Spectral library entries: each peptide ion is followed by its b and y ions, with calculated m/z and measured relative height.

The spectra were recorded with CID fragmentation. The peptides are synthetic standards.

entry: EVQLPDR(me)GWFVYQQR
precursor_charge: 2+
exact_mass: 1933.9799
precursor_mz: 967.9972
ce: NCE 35
mzs: [1760.875,1632.817,1504.758,1341.695,1253.654,1242.627,1095.558,1083.537,1026.516,909.479,903.476,880.941,853.942,852.457,840.436,816.912,789.912,733.370,693.368,684.844,627.331,594.299,470.261,431.236,357.177]
intensities: [0.07,0.07,0.07,0.14,0.02,0.04,0.04,0.34,0.07,0.03,0.35,0.03,0.04,0.03,0.13,0.03,0.06,0.06,0.08,0.01,1.00,0.08,0.01,0.01,0.03]
assignment: ["b14+","b13+","b12+","b11+","y9+","b10+","b9+","y8+","y7+","b8+","y14++","b14++","y13++","b7+","y6+","b13++","y12++","y11++","y5+","y10++","y9++","y4+","b4+","y3+","b3+"]

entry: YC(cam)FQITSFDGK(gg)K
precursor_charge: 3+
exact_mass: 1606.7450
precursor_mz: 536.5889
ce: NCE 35
mzs: [1162.487,1009.531,900.392,896.447,813.360,795.400,731.327,722.848,712.312,708.367,642.833,599.228,569.299,561.299,505.269,471.170,448.727,446.272,398.203,389.251,354.687,324.101,281.153,223.640]
intensities: [0.02,0.02,0.08,0.17,0.24,0.76,0.09,0.18,0.62,0.53,1.00,0.39,0.05,0.78,0.18,0.15,0.37,0.46,0.51,0.25,0.19,0.29,0.03,0.04]
assignment: ["b9+","y8+","b7+","y7+","b6+","y6+","b11++","y11++","b5+","y5+","y10++","b4+","y9++","y4+","y8++","b3+","y7++","y3+","y6++","y2+","y5++","b2+","y4++","y3++"]

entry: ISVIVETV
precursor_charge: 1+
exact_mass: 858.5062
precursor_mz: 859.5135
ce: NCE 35
mzs: [742.435,659.397,641.387,560.329,512.344,447.245,413.276,348.177,300.192]
intensities: [1.00,0.09,0.66,0.16,0.51,0.15,0.24,0.01,0.13]
assignment: ["b7+","y6+","b6+","y5+","b5+","y4+","b4+","y3+","b3+"]